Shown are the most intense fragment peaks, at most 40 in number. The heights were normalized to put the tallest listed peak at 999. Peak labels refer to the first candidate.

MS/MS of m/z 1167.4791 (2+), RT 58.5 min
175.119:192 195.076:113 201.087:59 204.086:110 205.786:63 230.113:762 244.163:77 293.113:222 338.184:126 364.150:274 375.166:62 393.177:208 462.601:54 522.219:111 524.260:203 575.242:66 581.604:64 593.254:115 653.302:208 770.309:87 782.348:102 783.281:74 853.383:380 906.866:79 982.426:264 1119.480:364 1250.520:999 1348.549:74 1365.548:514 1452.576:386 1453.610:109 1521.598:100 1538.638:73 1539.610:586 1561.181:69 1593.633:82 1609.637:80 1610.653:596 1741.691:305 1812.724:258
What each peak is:
y1 +R: 175.119
y2 +Y: 338.184
y3 +W: 524.260
y4 +E: 653.302
y5 +E: 782.348
y6 +A: 853.383
y7 +E: 982.426
y8 +H: 1119.480
y9 +M: 1250.520
y10 +N(+0.98): 1365.548
y11 +S: 1452.576
y12 +S: 1539.610
y12 2+: 770.309
y13 +A: 1610.653
y14 +M: 1741.691
y15 +A: 1812.724
y15 2+: 906.866
b2 +TQ: 230.113
b3 +Y: 393.177
b4 +E: 522.219
b5 +A: 593.254
y12-H2O: 1521.598
y13-NH3: 1593.633
b3-H2O: 375.166
b5-H2O: 575.242
internal EA: 201.087
internal YE: 293.113
internal YEA: 364.150
Matches: {"TQYEAMASSN(+0.98)MHEAEEWYR": "firm"}
PTMs: deamidation on N10
Formula: C99H140N26O36S2
Intensity explained: 89%
Bond coverage: 17 of 18
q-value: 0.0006
From protein: Glial fibrillary acidic protein (LOC113907962, A0A6J2AXR3)
Location: 242-260
Protein's organism: Zalophus californianus
Stretches of unproven order: T1-Q2

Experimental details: The analysed material came from Zalophus californianus. Protein digestion was performed with trypsin. The instrument was Orbitrap Fusion Lumos.